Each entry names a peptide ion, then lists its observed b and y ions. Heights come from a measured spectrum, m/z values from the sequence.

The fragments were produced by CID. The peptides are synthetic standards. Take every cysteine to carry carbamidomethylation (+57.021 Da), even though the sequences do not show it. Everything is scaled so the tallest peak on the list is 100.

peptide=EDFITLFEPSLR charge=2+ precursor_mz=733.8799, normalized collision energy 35
245.077	2	b2
288.203	1	y2
375.235	1	y3
392.145	11	b3
431.245	1	y7^2+
472.288	71	y4
481.769	1	y8^2+
505.229	9	b4
538.311	1	y9^2+
601.330	60	y5
606.277	11	b5
611.845	3	y10^2+
669.359	1	y11^2+
719.361	30	b6
748.399	100	y6
861.483	32	y7
866.429	24	b7
962.531	61	y8
995.472	33	b8
1075.615	9	y9
1092.525	1	b9
1179.557	1	b10
1222.683	2	y10
1292.641	2	b11
1337.710	1	y11

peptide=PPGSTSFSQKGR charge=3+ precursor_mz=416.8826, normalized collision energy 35
175.119	1	y1
180.621	1	y3^2+
195.113	1	b2
232.140	4	y2
244.651	1	y4^2+
252.134	1	b3
288.167	4	y5^2+
339.166	1	b4
360.235	6	y3
361.701	2	y6^2+
405.217	6	y7^2+
440.214	1	b5
455.741	1	y8^2+
488.294	4	y4
499.257	3	y9^2+
509.254	3	b10^2+
527.767	19	y10^2+
537.764	1	b11^2+
575.326	6	y5
576.294	100	y11^2+
674.314	2	b7
722.394	1	y6
761.346	1	b8
809.426	1	y7
889.405	1	b9
910.474	1	y8
997.506	1	y9
1054.528	1	y10

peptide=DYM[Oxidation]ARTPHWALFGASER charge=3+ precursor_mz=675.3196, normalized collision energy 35
196.100	1	y3^2+
231.619	1	y4^2+
260.130	1	y5^2+
279.098	1	b2
304.162	1	y2
327.139	1	b5^2+
333.664	1	y6^2+
377.663	1	b6^2+
390.206	1	y7^2+
391.194	6	y3
426.133	3	b3
426.189	3	b7^2+
462.231	17	y4
494.719	59	b8^2+
497.170	1	b4
519.252	70	y5
587.294	3	y10^2+
587.759	76	b9^2+
623.277	88	b10^2+
635.820	6	y11^2+
653.271	7	b5
666.321	100	y6
679.819	14	b11^2+
686.344	1	y12^2+
753.353	41	b12^2+
754.319	16	b6
764.394	5	y13^2+
779.405	69	y7
781.864	11	b13^2+
799.913	13	y14^2+
817.383	7	b14^2+
850.442	62	y8
851.372	28	b7
860.899	1	b15^2+
873.431	14	y15^2+
925.420	4	b16^2+
988.431	24	b8
1036.521	28	y9
1173.580	1	y10
1174.510	1	b9
1245.547	1	b10
1371.680	1	y12

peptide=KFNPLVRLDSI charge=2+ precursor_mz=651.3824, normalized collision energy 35
219.134	1	y2
276.171	6	b2
302.177	1	y5^2+
334.161	1	y3
350.213	1	b6^2+
390.214	7	b3
408.253	1	y7^2+
428.264	1	b7^2+
456.779	7	y8^2+
484.806	3	b8^2+
487.266	1	b4
513.801	2	y9^2+
542.319	56	b9^2+
585.835	9	b10^2+
587.335	4	y10^2+
600.350	2	b5
603.346	18	y5
699.419	6	b6
702.414	12	y6
815.499	7	y7
855.520	2	b7
912.551	100	y8
968.604	1	b8
1026.594	56	y9
1083.631	2	b9
1170.663	1	b10
1173.663	45	y10

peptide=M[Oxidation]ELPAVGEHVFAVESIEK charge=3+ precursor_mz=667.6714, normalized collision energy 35
195.123	1	y3^2+
276.155	1	y2
277.085	7	b2
303.161	1	y5^2+
388.213	1	y7^2+
389.239	1	y3
390.169	17	b3
476.271	3	y4
487.222	1	b4
490.729	3	b9^2+
511.282	2	y9^2+
540.263	4	b10^2+
558.259	2	b5
579.811	3	y10^2+
605.314	4	y5
613.797	3	b11^2+
644.333	4	y11^2+
649.316	33	b12^2+
657.328	3	b6
698.850	1	b13^2+
704.383	3	y6
714.349	1	b7
722.378	3	y13^2+
757.896	6	y14^2+
763.371	1	b14^2+
775.420	3	y7
806.422	100	y15^2+
806.887	100	b15^2+
843.392	1	b8
862.965	27	y16^2+
863.429	27	b16^2+
922.488	7	y8
927.486	7	y17^2+
927.951	7	b17^2+
980.451	1	b9
1021.556	2	y9
1079.519	1	b10
1158.615	1	y10
1287.658	1	y11
1297.625	1	b12
1344.679	1	y12
1443.748	1	y13
1514.785	1	y14
1525.736	1	b14

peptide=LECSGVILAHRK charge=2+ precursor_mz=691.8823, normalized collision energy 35
243.134	5	b2
303.214	7	y2
369.243	2	y6^2+
403.165	8	b3
440.273	26	y3
447.288	2	y8^2+
490.197	4	b4
511.310	41	y4
547.218	4	b5
570.819	100	y10^2+
618.830	30	b11^2+
624.394	53	y5
635.340	15	y11^2+
646.286	29	b6
737.478	52	y6
759.371	12	b7
836.547	11	y7
872.455	9	b8
893.568	21	y8
943.492	6	b9
980.600	23	y9
1080.551	10	b10
1140.631	14	y10
1236.652	5	b11
1269.673	1	y11